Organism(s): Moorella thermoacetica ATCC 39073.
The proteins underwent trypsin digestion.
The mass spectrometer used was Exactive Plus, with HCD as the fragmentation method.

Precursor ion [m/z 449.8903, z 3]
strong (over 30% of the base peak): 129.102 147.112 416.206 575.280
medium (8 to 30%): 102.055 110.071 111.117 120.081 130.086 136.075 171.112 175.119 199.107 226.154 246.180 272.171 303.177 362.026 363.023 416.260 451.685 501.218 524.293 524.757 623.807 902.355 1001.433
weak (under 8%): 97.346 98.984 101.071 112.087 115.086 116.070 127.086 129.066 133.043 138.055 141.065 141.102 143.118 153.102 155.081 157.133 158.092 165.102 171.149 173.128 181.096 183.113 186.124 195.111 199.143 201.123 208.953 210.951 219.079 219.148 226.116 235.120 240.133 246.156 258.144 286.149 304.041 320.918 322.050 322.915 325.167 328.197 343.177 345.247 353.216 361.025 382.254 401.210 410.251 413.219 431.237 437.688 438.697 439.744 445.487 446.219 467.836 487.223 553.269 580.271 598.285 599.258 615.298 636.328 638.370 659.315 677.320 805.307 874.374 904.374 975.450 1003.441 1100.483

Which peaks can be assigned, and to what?
y1 +K at 147.112 | y2 +V at 246.180 | y3 +V at 345.247 | y3 2+ at 173.128 | y8 2+ at 524.757 | y9 2+ +T at 575.280 | y10 2+ +P at 623.807 | y10 3+ at 416.206 | b2 +TP at 199.107 | b7 at 874.374 | b7 2+ at 437.688 | y1-H2O at 129.102 | y1-NH3 at 130.086 | y10-NH3 2+ at 615.298 | b2-H2O at 181.096 | a2 at 171.112 | immonium E at 102.055 | immonium R-NH3 at 112.087 | immonium C(cam) at 133.043

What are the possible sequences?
{"TPTEREC(cam)EVVK": "secure"}